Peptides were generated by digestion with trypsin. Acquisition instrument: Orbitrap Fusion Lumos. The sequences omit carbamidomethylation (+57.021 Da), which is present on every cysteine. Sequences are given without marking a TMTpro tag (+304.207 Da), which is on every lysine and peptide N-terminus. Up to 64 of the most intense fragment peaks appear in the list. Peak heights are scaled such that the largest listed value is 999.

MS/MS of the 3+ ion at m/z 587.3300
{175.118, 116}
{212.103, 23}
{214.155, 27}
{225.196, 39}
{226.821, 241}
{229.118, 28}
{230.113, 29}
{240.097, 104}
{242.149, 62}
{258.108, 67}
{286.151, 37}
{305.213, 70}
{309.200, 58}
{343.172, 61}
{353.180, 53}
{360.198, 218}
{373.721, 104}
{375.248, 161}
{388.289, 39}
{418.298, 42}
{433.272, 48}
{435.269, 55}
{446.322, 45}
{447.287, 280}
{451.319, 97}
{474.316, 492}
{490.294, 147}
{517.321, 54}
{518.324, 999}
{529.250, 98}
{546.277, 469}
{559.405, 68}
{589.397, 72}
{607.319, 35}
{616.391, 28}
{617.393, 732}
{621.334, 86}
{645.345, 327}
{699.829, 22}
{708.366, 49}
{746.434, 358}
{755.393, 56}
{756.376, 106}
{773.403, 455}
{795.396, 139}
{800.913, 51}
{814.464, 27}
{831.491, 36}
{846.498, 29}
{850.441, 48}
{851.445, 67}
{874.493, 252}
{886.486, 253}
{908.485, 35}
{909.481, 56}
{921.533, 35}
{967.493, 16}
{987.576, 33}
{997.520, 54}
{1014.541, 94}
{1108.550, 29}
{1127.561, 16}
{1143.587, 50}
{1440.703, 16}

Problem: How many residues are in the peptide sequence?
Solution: Its length is 13 residues.

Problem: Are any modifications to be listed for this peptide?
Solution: Modifications to report: none.

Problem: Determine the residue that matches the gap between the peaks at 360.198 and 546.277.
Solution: Difference 186.079, in line with tryptophan (W) (residue mass 186.079).

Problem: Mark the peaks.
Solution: 175.12 [y1 +R] | 360.20 [y3 +GQ] | 546.28 [y4 +W] | 645.35 [y5 +V] | 773.40 [y6 +Q] | 886.49 [y7 +L] | 1014.54 [y8 +Q] | 1143.59 [y9 +E] | 447.29 [b2 +AA] | 518.32 [b3 +A] | 617.39 [b4 +V] | 746.43 [b5 +E] | 874.49 [b6 +Q] | 987.58 [b7 +L] | 286.15 [y2-NH3] | 343.17 [y3-NH3] | 529.25 [y4-NH3] | 756.38 [y6-NH3] | 997.52 [y8-NH3] | 589.40 [a4] | 846.50 [a6] | 214.16 [int QL-CO] | 229.12 [int VE] | 230.11 [int EQ-CO] | 240.10 [int EQ-H2O] | 242.15 [int QL] | 258.11 [int EQ] | 305.21 [tag ion]

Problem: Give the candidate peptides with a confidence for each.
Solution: AAAVEQLQVWGQR (prob. 99%)
Probably mixed in: QGMTQISTGDLFR (3+, m/z 586.64): 435.27 [y3] | 490.29 [b2] | 607.32 [y5] | 621.33 [b3] | 708.37 [y6] | 795.40 [y7] | 850.44 [b5] | 908.49 [y8]